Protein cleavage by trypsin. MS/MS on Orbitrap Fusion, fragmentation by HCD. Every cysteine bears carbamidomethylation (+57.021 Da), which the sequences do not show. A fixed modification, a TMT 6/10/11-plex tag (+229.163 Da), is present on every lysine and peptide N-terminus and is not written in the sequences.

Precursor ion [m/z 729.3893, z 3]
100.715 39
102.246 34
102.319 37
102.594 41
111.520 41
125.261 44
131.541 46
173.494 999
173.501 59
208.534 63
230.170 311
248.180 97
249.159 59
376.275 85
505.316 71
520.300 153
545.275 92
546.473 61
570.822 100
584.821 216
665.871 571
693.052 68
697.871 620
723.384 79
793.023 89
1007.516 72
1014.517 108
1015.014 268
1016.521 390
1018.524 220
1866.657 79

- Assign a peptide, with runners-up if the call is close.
  GEEHKEPESAEEK
ID confidence: secure

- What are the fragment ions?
  y1	376.275
y2	505.316
y7	1018.524
b3	545.275
b5^2+	520.300
b6^2+	584.821
b8^2+	697.871
precursor-H2O^3+	723.384
whole tag	230.170